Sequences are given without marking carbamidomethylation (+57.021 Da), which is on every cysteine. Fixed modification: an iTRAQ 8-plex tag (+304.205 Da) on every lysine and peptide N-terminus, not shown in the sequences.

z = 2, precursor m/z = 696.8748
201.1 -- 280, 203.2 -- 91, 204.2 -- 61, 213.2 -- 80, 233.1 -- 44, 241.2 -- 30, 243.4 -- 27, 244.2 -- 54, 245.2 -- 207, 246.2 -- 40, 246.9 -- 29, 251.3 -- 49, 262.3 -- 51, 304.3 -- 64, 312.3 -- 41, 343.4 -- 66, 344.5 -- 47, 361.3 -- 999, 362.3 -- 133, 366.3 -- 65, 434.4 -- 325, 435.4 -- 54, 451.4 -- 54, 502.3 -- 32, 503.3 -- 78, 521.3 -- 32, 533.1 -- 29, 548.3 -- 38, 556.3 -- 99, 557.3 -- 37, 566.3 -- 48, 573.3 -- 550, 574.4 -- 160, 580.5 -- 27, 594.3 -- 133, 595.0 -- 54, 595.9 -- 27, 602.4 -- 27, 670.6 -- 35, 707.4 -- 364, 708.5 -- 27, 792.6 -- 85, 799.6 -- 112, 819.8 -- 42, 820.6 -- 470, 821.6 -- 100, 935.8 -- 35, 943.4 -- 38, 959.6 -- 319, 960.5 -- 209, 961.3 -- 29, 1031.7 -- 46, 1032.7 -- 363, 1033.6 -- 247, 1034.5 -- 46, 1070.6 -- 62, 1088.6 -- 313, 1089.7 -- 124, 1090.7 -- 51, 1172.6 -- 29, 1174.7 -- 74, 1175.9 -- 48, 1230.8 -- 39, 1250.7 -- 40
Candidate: ECIIPDVSR (99%)
Formula: C52[13C]7H101N16[15N]O19S; Theoretical neutral mass: 1391.7386 Da; Backbone bonds with an ion: 6 of 8; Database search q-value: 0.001; From protein: Protein O-linked-mannose beta-1,2-N-acetylglucosaminyltransferase 1 (Pomgnt1, Q5XIN7); Order not shown by the fragments: P5-D6, S8-R9
Explained peaks:
mz,ion
262.3,y2+
361.3,y3+
573.3,y5+
799.6,y7+
959.6,y8+
434.4,b1+
594.3,b2+
707.4,b3+
820.6,b4+
1032.7,b6+
244.2,y2-H2O+
245.2,y2-NH3+
556.3,y5-NH3+
566.3,a2+
792.6,a4+
362.3,y3+ 13C
435.4,b1+ 13C
557.3,y5-NH3+ 13C
574.4,y5+ 13C
708.5,b3+ 13C
821.6,b4+ 13C
960.5,y8+ 13C
1033.6,b6+ 13C

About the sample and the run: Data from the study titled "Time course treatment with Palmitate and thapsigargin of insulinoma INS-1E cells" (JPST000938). Organism: Rattus rattus. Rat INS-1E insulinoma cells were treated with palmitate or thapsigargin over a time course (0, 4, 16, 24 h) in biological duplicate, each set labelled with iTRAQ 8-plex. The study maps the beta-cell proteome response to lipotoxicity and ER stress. Sample conditions: material: INS-1E insulinoma cells; strain: INS-1E. The peptides come from proteins digested with trypsin. Fragmentation was carried out by CID, with LTQ Orbitrap Velos as the instrument. Expect fragment mass errors of up to 0.5 m/z.